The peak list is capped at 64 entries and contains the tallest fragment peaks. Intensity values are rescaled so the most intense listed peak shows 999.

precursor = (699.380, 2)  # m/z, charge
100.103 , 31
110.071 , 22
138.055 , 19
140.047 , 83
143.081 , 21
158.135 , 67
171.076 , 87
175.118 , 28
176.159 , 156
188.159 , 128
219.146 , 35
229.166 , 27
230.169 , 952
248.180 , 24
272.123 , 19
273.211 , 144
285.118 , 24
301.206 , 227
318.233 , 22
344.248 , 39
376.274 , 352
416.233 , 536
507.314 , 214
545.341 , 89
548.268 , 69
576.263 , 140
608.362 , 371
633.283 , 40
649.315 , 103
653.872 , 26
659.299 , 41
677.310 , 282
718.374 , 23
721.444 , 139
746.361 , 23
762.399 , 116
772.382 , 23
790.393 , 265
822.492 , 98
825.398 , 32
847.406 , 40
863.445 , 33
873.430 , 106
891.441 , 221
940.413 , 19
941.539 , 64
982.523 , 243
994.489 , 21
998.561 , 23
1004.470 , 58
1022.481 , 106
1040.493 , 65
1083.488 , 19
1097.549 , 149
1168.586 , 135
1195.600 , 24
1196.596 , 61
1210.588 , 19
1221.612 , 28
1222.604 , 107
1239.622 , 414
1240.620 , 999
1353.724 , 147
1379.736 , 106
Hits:
1. [TMT6plex]-ADC[Carbamidomethyl]TITMK[TMT6plex]	0.99
Modified residues: a TMT 6/10/11-plex tag on the N-terminus, carbamidomethylation on C3 and a TMT 6/10/11-plex tag on K8; Chemical formula: C53[13C]8H106N12[15N]2O18S2; Bonds covered: 7 of 7; Protein: Sterol carrier protein 2 (NEMVEDRAFT_v1g207642, A7S6P2); Taxon: Nematostella vectensis; Measured neutral mass: 1396.745 Da
Annotated peaks:
tag ion 230.169
a1 273.211
b1 301.206
y1 376.274
b2 416.233
y2 507.314
a3 548.268
b3 576.263
y3 608.362
a4 649.315
b4-H2O 659.299
b4 677.310
y4 721.444
a5 762.399
b5-H2O 772.382
b5 790.393
y5 822.492
a6 863.445
b6-H2O 873.430
b6 891.441
y6 982.523
a7 994.489
b7-H2O 1004.470
b7 1022.481
y7 1097.549

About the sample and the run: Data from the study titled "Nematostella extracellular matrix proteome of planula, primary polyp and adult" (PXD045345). The sample material stems from Nematostella vectensis. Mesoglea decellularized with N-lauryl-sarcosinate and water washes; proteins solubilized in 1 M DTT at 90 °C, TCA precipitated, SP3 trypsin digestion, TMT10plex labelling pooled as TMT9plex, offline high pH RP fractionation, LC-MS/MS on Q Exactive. Experimental condition: material: decellularized mesoglea (extracellular matrix). Digestion was done with trypsin. Measurements were performed with Q Exactive as the instrument.